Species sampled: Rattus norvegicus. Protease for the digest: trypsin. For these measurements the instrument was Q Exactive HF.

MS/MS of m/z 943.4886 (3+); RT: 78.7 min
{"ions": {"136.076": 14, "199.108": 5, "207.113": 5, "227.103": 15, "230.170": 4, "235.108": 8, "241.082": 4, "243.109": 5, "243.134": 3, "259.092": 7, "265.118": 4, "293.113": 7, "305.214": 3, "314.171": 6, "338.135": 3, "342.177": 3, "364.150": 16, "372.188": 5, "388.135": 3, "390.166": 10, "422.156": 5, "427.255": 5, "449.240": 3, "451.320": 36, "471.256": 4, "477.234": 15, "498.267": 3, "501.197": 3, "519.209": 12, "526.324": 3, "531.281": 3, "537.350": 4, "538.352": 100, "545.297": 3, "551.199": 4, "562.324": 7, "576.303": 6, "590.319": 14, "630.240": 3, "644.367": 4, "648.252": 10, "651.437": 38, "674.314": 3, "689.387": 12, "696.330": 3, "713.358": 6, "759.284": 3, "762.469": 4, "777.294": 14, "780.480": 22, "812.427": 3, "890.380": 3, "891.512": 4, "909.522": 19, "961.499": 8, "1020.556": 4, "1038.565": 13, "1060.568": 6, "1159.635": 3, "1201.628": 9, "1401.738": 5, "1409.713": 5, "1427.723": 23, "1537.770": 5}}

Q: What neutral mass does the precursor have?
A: 2827.444 Da = 3 × (m/z − 1.00728).

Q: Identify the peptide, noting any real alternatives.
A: YAELLVSQGVVNQPEYEEEISK(+304.21) [almost certain, 99%]

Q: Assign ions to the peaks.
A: 451.320 is y1, 538.352 is y2, 651.437 is y3, 780.480 is y4, 909.522 is y5, 1038.565 is y6, 1201.628 is y7, 1427.723 is y9, 235.108 is b2, 364.150 is b3, 477.234 is b4, 590.319 is b5, 689.387 is b6, 961.499 is b9, 1060.568 is b10, 1159.635 is b11, 1401.738 is b13, 762.469 is y4-H2O, 891.512 is y5-H2O, 1020.556 is y6-H2O, 1409.713 is y9-H2O, 1537.770 is y10-H2O, 207.113 is a2, 449.240 is a4, 562.324 is a5, 199.108 is internal PE-CO, 227.103 is internal PE, 241.082 is internal EE-H2O, 243.109 is internal NQ, 243.134 is internal EL, 259.092 is internal EE, 265.118 is internal EY-CO, 293.113 is internal EY, 314.171 is internal AEL, 342.177 is internal VNQ, 372.188 is internal VSQG, 388.135 is internal EEE, 390.166 is internal PEY, 422.156 is internal EYE, 427.255 is internal AELL, 519.209 is internal PEYE, 551.199 is internal EYEE, 648.252 is internal PEYEE, 777.294 is internal PEYEEE, 136.076 is Y immonium, 305.214 is whole tag

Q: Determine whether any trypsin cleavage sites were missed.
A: No missed sites.

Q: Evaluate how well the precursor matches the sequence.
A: Theoretical m/z 943.4890; mass error -0.4 ppm.

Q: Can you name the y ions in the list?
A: y1, y2, y3, y4, y5, y6, y7 and y9.